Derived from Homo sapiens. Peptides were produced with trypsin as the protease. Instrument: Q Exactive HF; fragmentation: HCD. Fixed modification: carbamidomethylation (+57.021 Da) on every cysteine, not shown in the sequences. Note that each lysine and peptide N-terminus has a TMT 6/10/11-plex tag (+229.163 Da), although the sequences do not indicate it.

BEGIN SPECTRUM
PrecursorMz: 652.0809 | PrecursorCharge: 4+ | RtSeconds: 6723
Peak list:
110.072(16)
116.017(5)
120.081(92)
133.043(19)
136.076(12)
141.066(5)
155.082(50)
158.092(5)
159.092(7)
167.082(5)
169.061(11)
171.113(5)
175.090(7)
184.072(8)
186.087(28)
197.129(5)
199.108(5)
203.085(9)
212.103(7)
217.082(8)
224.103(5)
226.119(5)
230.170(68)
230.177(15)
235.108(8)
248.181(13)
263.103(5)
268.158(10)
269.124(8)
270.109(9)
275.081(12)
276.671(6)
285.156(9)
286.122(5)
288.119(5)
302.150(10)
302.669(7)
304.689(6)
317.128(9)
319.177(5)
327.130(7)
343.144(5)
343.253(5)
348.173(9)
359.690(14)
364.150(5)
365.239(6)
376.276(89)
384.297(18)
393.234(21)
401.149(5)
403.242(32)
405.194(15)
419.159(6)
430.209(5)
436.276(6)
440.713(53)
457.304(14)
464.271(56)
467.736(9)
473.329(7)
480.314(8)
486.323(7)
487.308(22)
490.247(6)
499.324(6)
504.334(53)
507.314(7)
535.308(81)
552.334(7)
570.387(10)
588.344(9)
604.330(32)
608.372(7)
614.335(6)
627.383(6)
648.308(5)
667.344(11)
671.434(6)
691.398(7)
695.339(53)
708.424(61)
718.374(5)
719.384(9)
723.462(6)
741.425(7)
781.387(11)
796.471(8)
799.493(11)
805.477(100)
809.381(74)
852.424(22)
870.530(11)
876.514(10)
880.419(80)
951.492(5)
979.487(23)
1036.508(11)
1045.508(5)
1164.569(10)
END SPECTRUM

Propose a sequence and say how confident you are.
YAACNAVGQMATDFAPGFQK (confidence 0.99)

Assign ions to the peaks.
120.081 -> immonium F; 133.043 -> immonium C(cam); 136.076 -> immonium Y; 155.082 -> int. PG; 158.092 -> int. NA-CO; 171.113 -> int. AV; 175.090 -> int. MA-CO; 186.087 -> int. NA; 203.085 -> int. MA; 217.082 -> int. TD; 226.119 -> int. APG; 230.170 -> whole tag; 235.108 -> int. DF-CO; 263.103 -> int. DF; 270.109 -> int. ATD-H2O; 275.081 -> int. CN; 285.156 -> int. NAV; 288.119 -> int. ATD; 302.150 -> int. PGF; 317.128 -> int. GQM; 364.150 -> int. TDF; 365.239 -> a1; 376.276 -> y1; 393.234 -> b1; 403.242 -> y5++; 419.159 -> int. MATD; 430.209 -> int. PGFQ; 436.276 -> a2; 464.271 -> b2; 486.323 -> y2-H2O; 487.308 -> y2-NH3; 504.334 -> y2; 507.314 -> a3; 535.308 -> b3; 667.344 -> a4; 691.398 -> y4-NH3; 695.339 -> b4; 708.424 -> y4; 781.387 -> a5; 805.477 -> y5; 809.381 -> b5; 852.424 -> a6; 876.514 -> y6; 880.419 -> b6; 951.492 -> a7; 979.487 -> b7; 1036.508 -> b8; 1164.569 -> b9